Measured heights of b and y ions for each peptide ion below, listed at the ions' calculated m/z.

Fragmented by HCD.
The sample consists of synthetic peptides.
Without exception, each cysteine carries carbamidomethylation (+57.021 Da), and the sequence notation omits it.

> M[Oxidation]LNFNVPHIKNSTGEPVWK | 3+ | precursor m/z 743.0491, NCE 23
147.113 ... 6 y1+
261.127 ... 50 b2+
333.192 ... 11 y2+
375.170 ... 17 b3+
522.238 ... 11 b4+
529.313 ... 11 y4+
573.301 ... 17 y10++
605.824 ... 11 b10++
636.281 ... 6 b5+
706.361 ... 11 b12++
715.377 ... 11 y6+
735.349 ... 33 b6+
746.899 ... 89 y13++
796.433 ... 17 y14++
816.425 ... 6 y7+
853.455 ... 28 y15++
926.989 ... 44 y16++
984.010 ... 100 y17++
1017.500 ... 11 y9+

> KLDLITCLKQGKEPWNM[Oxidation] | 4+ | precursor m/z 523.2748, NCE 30
166.053 ... 100 y1+
242.186 ... 13 b2+
280.096 ... 20 y2+
342.718 ... 5 b6++
357.213 ... 13 b3+
470.297 ... 74 b4+
509.957 ... 9 b13+++
542.308 ... 13 b14+++
563.228 ... 8 y4+
567.274 ... 2 y9++
583.381 ... 33 b5+
604.334 ... 31 b15+++
607.352 ... 5 b10++
623.816 ... 5 y10++
642.349 ... 23 b16+++
684.429 ... 7 b6+
699.911 ... 7 b12++
703.831 ... 8 y11++
754.355 ... 19 y12++
764.432 ... 6 b13++
844.460 ... 9 b7+
877.387 ... 3 y7+
957.544 ... 7 b8+

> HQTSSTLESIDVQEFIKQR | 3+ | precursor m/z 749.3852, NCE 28
175.119 ... 11 y1+
266.125 ... 67 b2+
303.178 ... 22 y2+
431.272 ... 22 y3+
474.767 ... 11 y7++
524.301 ... 33 y8++
544.357 ... 22 y4+
581.814 ... 22 y9++
642.284 ... 11 b6+
681.872 ... 11 y11++
691.425 ... 33 y5+
746.394 ... 11 y12++
755.368 ... 22 b7+
802.936 ... 11 y13++
820.468 ... 33 y6+
884.411 ... 22 b8+
940.492 ... 33 y16++
948.526 ... 56 y7+
971.443 ... 33 b9+
991.015 ... 100 y17++
1047.595 ... 22 y8+
1055.045 ... 44 y18++
1162.621 ... 44 y9+
1199.554 ... 22 b11+
1362.738 ... 11 y11+

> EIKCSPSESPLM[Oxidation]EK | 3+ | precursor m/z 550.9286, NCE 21
147.113 ... 1 y1+
243.134 ... 6 b2+
276.155 ... 4 y2+
317.167 ... 53 y5++
358.176 ... 4 b6++
360.683 ... 47 y6++
401.692 ... 8 b7++
423.191 ... 5 y3+
425.205 ... 8 y7++
466.213 ... 20 b8++
509.729 ... 23 b9++
517.247 ... 26 y9++
536.275 ... 8 y4+
560.763 ... 2 y10++
618.292 ... 8 b5+
633.328 ... 100 y5+
640.779 ... 2 y11++
704.826 ... 25 y12++
720.360 ... 61 y6+
761.368 ... 1 y13++
802.376 ... 4 b7+
849.402 ... 20 y7+
931.419 ... 5 b8+
936.434 ... 9 y8+
1018.451 ... 3 b9+
1033.487 ... 1 y9+

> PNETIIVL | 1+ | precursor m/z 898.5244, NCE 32
212.103 ... 40 b2+
231.170 ... 2 y2+
341.146 ... 100 b3+
442.193 ... 93 b4+
555.277 ... 71 b5+
668.361 ... 37 b6+
767.430 ... 8 b7+

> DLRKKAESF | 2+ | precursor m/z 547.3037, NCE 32
166.086 ... 18 y1+
229.118 ... 1 b2+
253.118 ... 30 y2+
321.208 ... 2 b5++
356.727 ... 4 b6++
382.161 ... 2 y3+
385.219 ... 6 b3+
421.248 ... 40 b7++
433.248 ... 6 y7++
453.198 ... 1 y4+
464.764 ... 58 b8++
489.790 ... 100 y8++
513.314 ... 6 b4+
581.293 ... 3 y5+
641.409 ... 17 b5+
709.388 ... 4 y6+
712.446 ... 10 b6+
841.489 ... 21 b7+
865.489 ... 2 y7+
928.521 ... 1 b8+

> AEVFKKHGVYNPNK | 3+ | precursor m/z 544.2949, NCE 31
147.113 ... 31 y1+
201.087 ... 100 b2+
261.156 ... 6 y2+
300.155 ... 20 b3+
318.161 ... 1 y5++
358.208 ... 33 y3+
420.740 ... 5 b7++
449.251 ... 2 b8++
464.735 ... 17 y8++
472.251 ... 8 y4+
498.785 ... 7 b9++
528.783 ... 12 y9++
580.317 ... 4 b10++
592.830 ... 23 y10++
635.315 ... 19 y5+
637.338 ... 44 b11++
666.365 ... 68 y11++
685.864 ... 4 b12++
703.414 ... 5 b6+
715.899 ... 75 y12++
734.383 ... 7 y6+
742.886 ... 13 b13++
780.420 ... 10 y13++
791.405 ... 23 y7+
928.464 ... 19 y8+
996.562 ... 1 b9+
1056.558 ... 9 y9+
1273.669 ... 2 b11+

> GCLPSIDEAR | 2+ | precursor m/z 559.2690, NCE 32
175.119 ... 2 y1+
218.059 ... 42 b2+
246.156 ... 5 y2+
331.143 ... 4 b3+
375.199 ... 6 y3+
394.201 ... 24 y7++
450.743 ... 3 y8++
490.226 ... 4 y4+
603.310 ... 4 y5+
690.342 ... 12 y6+
787.394 ... 100 y7+
900.479 ... 12 y8+

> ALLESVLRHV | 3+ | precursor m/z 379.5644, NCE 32
118.086 ... 3 y1+
185.128 ... 13 b2+
255.145 ... 18 y2+
262.669 ... 2 y4++
312.203 ... 2 y5++
355.719 ... 8 y6++
411.246 ... 31 y3+
420.240 ... 5 y7++
476.782 ... 4 y8++
524.330 ... 38 y4+
623.399 ... 18 y5+
710.431 ... 100 y6+
839.473 ... 50 y7+
952.557 ... 3 y8+

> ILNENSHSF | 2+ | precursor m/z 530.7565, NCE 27
166.086 ... 2 y1+
227.175 ... 32 b2+
253.118 ... 3 y2+
341.218 ... 4 b3+
390.177 ... 5 y3+
417.672 ... 4 y7++
470.261 ... 1 b4+
474.215 ... 7 y8++
477.209 ... 4 y4+
591.252 ... 9 y5+
720.295 ... 11 y6+
834.338 ... 100 y7+
947.422 ... 27 y8+

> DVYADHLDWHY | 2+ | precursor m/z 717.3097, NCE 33
182.081 ... 46 y1+
215.103 ... 61 b2+
319.140 ... 94 y2+
378.166 ... 32 b3+
435.698 ... 23 y6++
449.203 ... 7 b4+
493.212 ... 18 y7++
505.219 ... 61 y3+
528.730 ... 40 y8++
564.230 ... 9 b5+
610.262 ... 51 y9++
620.246 ... 35 y4+
626.773 ... 13 b10++
701.289 ... 23 b6+
733.330 ... 27 y5+
814.373 ... 21 b7+
870.389 ... 50 y6+
929.400 ... 100 b8+
985.416 ... 38 y7+
1056.453 ... 52 y8+
1115.479 ... 39 b9+
1219.517 ... 41 y9+

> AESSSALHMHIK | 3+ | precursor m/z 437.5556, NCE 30
147.113 ... 69 y1+
201.087 ... 65 b2+
260.197 ... 28 y2+
389.723 ... 21 y6++
397.256 ... 25 y3+
425.242 ... 10 y7++
468.758 ... 31 y8++
512.274 ... 29 y9++
528.296 ... 26 y4+
555.790 ... 100 y10++
620.311 ... 11 y11++
665.355 ... 58 y5+
778.439 ... 29 y6+
849.476 ... 11 y7+
936.508 ... 25 y8+

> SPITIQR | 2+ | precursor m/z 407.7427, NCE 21
175.119 ... 5 y1+
185.092 ... 35 b2+
298.176 ... 16 b3+
303.178 ... 9 y2+
315.700 ... 12 y5++
364.227 ... 86 y6++
399.224 ... 17 b4+
416.262 ... 25 y3+
512.308 ... 1 b5+
517.309 ... 100 y4+
630.393 ... 63 y5+
640.366 ... 2 b6+
727.446 ... 4 y6+